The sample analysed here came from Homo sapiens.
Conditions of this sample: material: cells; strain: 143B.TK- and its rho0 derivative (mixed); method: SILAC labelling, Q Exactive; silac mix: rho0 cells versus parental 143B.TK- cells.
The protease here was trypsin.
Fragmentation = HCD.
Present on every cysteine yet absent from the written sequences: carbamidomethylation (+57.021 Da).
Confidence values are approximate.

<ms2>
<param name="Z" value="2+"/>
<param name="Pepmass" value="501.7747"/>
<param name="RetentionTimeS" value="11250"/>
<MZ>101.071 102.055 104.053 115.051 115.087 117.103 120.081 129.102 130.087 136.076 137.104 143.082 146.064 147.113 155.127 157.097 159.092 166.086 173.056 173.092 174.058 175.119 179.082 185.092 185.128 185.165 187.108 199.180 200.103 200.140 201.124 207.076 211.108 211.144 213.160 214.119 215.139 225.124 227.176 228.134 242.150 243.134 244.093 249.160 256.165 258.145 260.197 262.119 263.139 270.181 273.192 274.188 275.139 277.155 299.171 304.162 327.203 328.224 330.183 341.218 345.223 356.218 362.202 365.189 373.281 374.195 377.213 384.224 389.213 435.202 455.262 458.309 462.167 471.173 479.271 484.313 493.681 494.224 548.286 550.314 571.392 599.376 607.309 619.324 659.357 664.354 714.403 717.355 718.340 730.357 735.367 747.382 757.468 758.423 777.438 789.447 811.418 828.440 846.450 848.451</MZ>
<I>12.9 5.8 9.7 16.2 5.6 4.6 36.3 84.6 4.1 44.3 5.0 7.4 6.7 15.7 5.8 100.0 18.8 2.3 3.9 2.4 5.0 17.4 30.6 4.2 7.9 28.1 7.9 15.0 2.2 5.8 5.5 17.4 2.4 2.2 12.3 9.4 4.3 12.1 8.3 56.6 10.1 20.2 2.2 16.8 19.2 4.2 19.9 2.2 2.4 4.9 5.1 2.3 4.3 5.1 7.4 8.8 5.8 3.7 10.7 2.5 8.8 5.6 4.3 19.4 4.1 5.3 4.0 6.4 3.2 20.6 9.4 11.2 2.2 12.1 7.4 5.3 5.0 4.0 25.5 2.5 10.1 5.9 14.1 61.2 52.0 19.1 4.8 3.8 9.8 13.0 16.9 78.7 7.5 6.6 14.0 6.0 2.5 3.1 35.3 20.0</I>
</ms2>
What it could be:
1. [Carbamyl]-LVQALMER - 0.99
Modified residues: carbamylation on the N-terminus
Molecular formula: C42H75N13O13S
Calculated mass: 1001.5328 Da
Intensity explained: 40%
Protein's organism: Homo sapiens
Measured neutral mass: 1001.535 Da
Order not shown by the fragments: none
Fragment ions: b1 157.097 | a1 129.102 | y6 747.382 | y5 619.324 | y7 846.450 | y4 548.286 | y3 435.202 | y6-H2O^2 365.189 | b2 256.165 | y1 175.119 | y6-NH3 730.357 | imm Q 101.071 | imm M 104.053 | b4 455.262 | y2 304.162 | int(VQA) 299.171 | b3 384.224 | imm E 102.055 | y6^2 374.195